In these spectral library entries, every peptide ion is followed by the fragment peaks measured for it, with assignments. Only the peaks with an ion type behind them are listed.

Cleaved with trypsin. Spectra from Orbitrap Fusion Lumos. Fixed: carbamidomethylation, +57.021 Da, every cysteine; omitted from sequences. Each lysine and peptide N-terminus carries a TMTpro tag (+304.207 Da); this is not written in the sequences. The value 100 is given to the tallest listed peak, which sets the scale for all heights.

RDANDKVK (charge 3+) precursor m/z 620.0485
305.215 : 12 cleaved tag
438.729 : 25 b5^2+
451.320 : 33 y1
461.315 : 15 b1
491.849 : 26 y3^2+
550.390 : 10 y2
576.341 : 19 b2
614.044 : 20 parent-H2O^3+
614.374 : 86 parent-NH3^3+
654.881 : 14 b6^2+
704.411 : 21 b7^2+
761.426 : 7 b4
876.449 : 100 b5
982.701 : 17 y3
1407.835 : 5 b7
Certainty: 99%

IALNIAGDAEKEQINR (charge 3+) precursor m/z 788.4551
175.119 : 16 y1
228.132 : 8 internal LN
289.161 : 11 y2
299.170 : 10 internal ALN
305.214 : 23 cleaved tag
390.303 : 26 a1
402.244 : 9 y3
418.299 : 72 b1
489.336 : 47 b2
530.302 : 27 y4
546.327 : 12 y6^2+
602.419 : 37 b3
646.367 : 100 y8^2+
659.345 : 10 y5
716.462 : 69 b4
732.390 : 13 y10^2+
767.910 : 15 y11^2+
782.783 : 21 parent-NH3^3+
824.452 : 8 y12^2+
829.546 : 26 b5
853.011 : 9 b11^2+
881.473 : 24 y13^2+
900.583 : 19 b6
917.526 : 14 b12^2+
938.013 : 19 y14^2+
973.534 : 39 y15^2+
981.556 : 9 b13^2+
1072.629 : 32 b8
1291.730 : 26 y8
1406.747 : 7 y9
1463.779 : 34 y10
1534.812 : 49 y11
1647.894 : 16 y12
1761.931 : 14 y13
1946.051 : 10 y15
Certainty: 98%

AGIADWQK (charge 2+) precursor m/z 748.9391
305.214 : 23 cleaved tag
348.256 : 13 a1
376.251 : 36 b1
433.272 : 30 b2
451.319 : 54 y1
518.362 : 22 a3
546.357 : 38 b3
561.368 : 2 y2-H2O
562.352 : 8 y2-NH3
579.378 : 25 y2
589.401 : 2 a4
617.394 : 28 b4
732.420 : 100 b5
739.931 : 10 parent-H2O^2+
765.456 : 66 y3
880.483 : 24 y4
890.506 : 11 a6
918.498 : 23 b6
951.521 : 28 y5
1018.563 : 5 a7
1046.556 : 30 b7
1121.627 : 26 y7
Certainty: 99%

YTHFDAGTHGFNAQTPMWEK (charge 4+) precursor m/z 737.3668
110.071 : 16 imm. H
159.091 : 30 imm. W
201.105 : 23 internal PM-CO
229.100 : 20 internal PM
290.132 : 4 internal MW-CO
305.214 : 8 cleaved tag
316.129 : 4 internal WE
318.127 : 4 internal MW
353.696 : 23 b3^2+
375.211 : 16 y3-NH3^2+
383.725 : 5 y3^2+
427.230 : 8 b4^2+
451.320 : 85 y1
464.560 : 18 b10^3+
468.278 : 12 b1
484.743 : 24 b5^2+
497.770 : 20 y5^2+
551.597 : 45 b12^3+
562.351 : 16 y2-H2O
569.325 : 24 b2
575.276 : 31 b13^3+
580.363 : 100 y2
617.963 : 13 b14^3+
667.825 : 13 b9^2+
696.336 : 22 b10^2+
706.384 : 13 b3
766.442 : 87 y3
769.871 : 15 b11^2+
826.891 : 55 b12^2+
862.410 : 47 b13^2+
897.482 : 25 y4
926.439 : 33 b14^2+
967.960 : 23 b15-H2O^2+
968.468 : 43 b15-H2O^2+ isotope
994.534 : 38 y5
1025.497 : 2 b16^2+
1039.518 : 6 b6
1091.009 : 2 b17^2+
1095.577 : 3 y6
1096.545 : 6 b7
1179.576 : 8 b8-H2O
1197.586 : 8 b8
1334.647 : 3 b9
1335.645 : 3 b9 isotope
Certainty: 99%